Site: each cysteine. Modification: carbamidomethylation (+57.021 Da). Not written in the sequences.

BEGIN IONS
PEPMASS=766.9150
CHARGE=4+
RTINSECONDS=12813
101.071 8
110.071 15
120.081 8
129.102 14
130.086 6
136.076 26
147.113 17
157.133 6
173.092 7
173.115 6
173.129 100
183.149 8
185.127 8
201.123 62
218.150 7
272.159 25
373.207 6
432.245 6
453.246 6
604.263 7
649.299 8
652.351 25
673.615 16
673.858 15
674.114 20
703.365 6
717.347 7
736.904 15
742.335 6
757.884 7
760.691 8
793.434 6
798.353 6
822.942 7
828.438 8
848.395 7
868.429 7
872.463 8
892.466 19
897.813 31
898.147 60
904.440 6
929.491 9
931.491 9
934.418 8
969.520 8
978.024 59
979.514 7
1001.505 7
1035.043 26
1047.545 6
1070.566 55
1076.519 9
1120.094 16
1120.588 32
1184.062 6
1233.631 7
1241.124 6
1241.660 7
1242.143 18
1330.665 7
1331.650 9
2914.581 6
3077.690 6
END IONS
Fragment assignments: 147.113 = y(1) +K, 736.904 = y(13)²⁺, 793.434 = y(14)²⁺ +I, 872.463 = y(16)²⁺ +SA, 929.491 = y(17)²⁺ +N, 978.024 = y(18)²⁺ +P, 652.351 = y(18)³⁺, 1035.043 = y(19)²⁺ +N, 1070.566 = y(20)²⁺ +A, 1120.094 = y(21)²⁺ +V, 897.813 = y(25)³⁺, 931.491 = y(26)³⁺ +T, 201.123 = b(2) +TV, 272.159 = b(3) +A, 373.207 = b(4) +T, 129.102 = y(1)-H2O, 130.086 = y(1)-NH3, 969.520 = y(18)-NH3²⁺, 173.129 = a(2), 157.133 = internal AI-CO, 173.092 = internal AT, 185.127 = internal AI, 453.246 = internal PLNQ, 101.071 = imm(Q), 120.081 = imm(F), 898.147 = y(25)³⁺ 13C, 1120.588 = y(21)²⁺ 13C
Suggested sequence: TVATPLNQVANPNSAIFGGARPREEVVQK isolated at M+1
Assignment confidence: 0.85
Next best: n/a
PTMs: none | Formula: C133H219N41O42 | Calculated mass: 3062.6261 Da | Intensity explained: 65% | Backbone bonds with an ion: 12 of 28 | Protein: Eukaryotic translation initiation factor 4H (EIF4H, Q15056) | Taxon: Homo sapiens | Order taken from the database: T1-V2, P5-Q8, S14-A15, F17-Q28

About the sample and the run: Biological source: Homo sapiens. Recorded for this sample: strain: HCT116; material: cells; medium: SILAC RPMI 1640 with dialysed fetal bovine serum; method: triple SILAC, Q Exactive DDA Top12 proteome. Digestion enzyme: trypsin. Fragmented using HCD.